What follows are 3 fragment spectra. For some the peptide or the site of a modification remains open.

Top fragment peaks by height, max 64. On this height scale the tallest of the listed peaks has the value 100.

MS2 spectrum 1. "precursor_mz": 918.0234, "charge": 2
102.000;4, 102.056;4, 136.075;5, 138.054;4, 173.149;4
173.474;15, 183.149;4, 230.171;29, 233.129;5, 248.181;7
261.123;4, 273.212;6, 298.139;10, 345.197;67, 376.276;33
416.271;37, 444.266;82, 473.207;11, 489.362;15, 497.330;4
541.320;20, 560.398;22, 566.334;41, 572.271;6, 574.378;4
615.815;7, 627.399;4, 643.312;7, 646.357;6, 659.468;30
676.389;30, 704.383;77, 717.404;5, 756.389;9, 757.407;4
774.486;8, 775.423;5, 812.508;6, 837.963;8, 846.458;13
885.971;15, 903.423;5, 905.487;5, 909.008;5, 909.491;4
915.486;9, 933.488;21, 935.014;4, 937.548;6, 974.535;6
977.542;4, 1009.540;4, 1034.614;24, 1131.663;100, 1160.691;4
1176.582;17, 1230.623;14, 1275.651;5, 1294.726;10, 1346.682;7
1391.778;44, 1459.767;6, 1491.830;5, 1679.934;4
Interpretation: (tmt)-DVPYPPYDVAIK(tmt) (prob. 0.99)
Fragment annotation: 136.075: immonium Y, 230.171: whole tag, 233.129: internal-PY-28, 261.123: internal-PY, 345.197: b1, 376.276: y1, 416.271: a2, 444.266: b2, 473.207: internal-PPYD, 489.362: y2, 541.320: b3, 560.398: y3, 566.334: y8^2, 572.271: internal-PPYDV, 643.312: internal-PPYDVA, 659.468: y4, 676.389: a4, 704.383: b4, 774.486: y5, 937.548: y6, 1034.614: y7, 1131.663: y8, 1176.582: b8, 1275.651: b9, 1294.726: y9, 1346.682: b10, 1391.778: y10, 1459.767: b11

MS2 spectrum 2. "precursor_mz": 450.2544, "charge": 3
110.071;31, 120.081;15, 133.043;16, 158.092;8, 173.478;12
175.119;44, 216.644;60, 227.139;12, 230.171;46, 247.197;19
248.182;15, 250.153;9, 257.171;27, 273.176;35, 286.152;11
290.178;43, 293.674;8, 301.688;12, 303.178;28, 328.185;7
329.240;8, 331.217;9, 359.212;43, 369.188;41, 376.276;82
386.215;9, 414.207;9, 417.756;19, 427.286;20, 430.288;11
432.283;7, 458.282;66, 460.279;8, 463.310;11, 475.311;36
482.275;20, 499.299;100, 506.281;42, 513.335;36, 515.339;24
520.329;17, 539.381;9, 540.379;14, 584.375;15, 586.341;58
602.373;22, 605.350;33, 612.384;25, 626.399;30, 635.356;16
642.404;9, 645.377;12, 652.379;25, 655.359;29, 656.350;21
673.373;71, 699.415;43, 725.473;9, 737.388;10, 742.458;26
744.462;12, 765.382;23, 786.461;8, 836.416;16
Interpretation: (tmt)-FEVC(cam)AHK(tmt) (prob. 0.80); (tmt)-EVQSILM(ox)QR (prob. 0.15)
Fragment annotation under the best match: 110.071: immonium H, 120.081: immonium F, 133.043: immonium C(cam), 230.171: whole tag, 257.171: y2^2, 376.276: y1, 506.281: b2, 513.335: y2, 584.375: y3, 605.350: b3, 737.388: a4, 765.382: b4, 836.416: b5

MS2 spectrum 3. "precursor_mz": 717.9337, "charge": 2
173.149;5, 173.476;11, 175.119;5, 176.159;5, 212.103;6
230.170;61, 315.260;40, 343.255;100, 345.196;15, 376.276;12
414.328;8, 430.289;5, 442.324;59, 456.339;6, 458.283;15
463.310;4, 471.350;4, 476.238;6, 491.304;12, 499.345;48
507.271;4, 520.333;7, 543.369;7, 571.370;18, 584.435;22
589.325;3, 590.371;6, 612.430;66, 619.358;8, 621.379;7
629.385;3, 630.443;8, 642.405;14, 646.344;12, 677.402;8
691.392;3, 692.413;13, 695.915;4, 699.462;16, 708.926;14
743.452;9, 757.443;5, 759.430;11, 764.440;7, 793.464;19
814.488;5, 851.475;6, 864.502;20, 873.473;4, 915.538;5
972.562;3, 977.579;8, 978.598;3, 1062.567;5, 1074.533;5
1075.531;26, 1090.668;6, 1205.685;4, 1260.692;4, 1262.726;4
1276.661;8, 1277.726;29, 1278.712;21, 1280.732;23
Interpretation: (tmt)-DLLATATGSK(tmt) (prob. 0.99)
Fragment annotation: 230.170: whole tag, 345.196: b1, 376.276: y1, 430.289: a2, 458.283: b2, 463.310: y2, 520.333: y3, 543.369: a3, 571.370: b3, 621.379: y4, 642.405: b4, 692.413: y5, 708.926: prec-18^2, 743.452: b5, 793.464: y6, 814.488: b6, 864.502: y7, 915.538: b7, 972.562: b8, 977.579: y8, 1090.668: y9

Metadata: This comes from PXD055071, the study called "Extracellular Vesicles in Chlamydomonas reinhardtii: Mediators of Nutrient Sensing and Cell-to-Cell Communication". organism=Chlamydomonas reinhardtii. The enzyme used for digestion was trypsin. Instrument: Orbitrap Fusion; fragmentation: HCD.